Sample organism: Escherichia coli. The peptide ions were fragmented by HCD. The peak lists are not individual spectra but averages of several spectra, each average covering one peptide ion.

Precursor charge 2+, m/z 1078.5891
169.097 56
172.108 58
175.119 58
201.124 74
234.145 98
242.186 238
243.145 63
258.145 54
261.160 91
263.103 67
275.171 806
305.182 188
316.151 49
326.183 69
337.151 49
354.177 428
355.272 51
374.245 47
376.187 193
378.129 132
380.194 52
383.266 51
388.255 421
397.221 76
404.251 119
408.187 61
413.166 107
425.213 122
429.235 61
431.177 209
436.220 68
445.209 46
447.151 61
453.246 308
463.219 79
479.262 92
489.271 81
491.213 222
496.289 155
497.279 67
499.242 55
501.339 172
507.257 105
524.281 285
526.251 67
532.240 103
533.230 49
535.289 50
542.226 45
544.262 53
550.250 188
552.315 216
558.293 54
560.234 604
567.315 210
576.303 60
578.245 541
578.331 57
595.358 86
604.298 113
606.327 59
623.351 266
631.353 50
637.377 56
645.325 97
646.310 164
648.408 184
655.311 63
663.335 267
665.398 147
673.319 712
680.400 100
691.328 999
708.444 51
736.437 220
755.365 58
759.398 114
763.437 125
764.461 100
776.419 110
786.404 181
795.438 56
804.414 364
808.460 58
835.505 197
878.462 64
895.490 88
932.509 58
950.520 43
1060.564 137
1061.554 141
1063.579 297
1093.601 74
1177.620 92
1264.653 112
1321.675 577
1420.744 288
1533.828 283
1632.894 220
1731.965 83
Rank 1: APGQAVVLVGSNPASQIYVASK, probability 0.99
Mods: none; Molecular formula: C96H158N26O30; Calculated mass: 2155.1637 Da; Share of listed intensity explained: 38%; Cleavages seen: 17 of 21
Fragment annotation: {"169.097": "b2", "234.145": "y2", "258.145": "int VAS", "305.182": "y3", "326.183": "a4", "337.151": "b4-NH3", "354.177": "b4", "383.266": "int AVVL", "397.221": "a5", "404.251": "y4", "408.187": "b5-NH3", "425.213": "b5", "453.246": "int PGQAV", "496.289": "a6", "497.279": "int PASQI", "507.257": "b6-NH3", "524.281": "b6", "552.315": "int PGQAVV", "567.315": "y5", "595.358": "a7", "606.327": "b7-NH3", "623.351": "b7", "680.400": "y6", "708.444": "a8", "736.437": "b8", "808.460": "y7", "835.505": "b9", "878.462": "y8-NH3", "895.490": "y8", "1063.579": "y10", "1093.601": "b12", "1177.620": "y11", "1264.653": "y12", "1321.675": "y13", "1420.744": "y14", "1533.828": "y15", "1632.894": "y16", "1731.965": "y17"}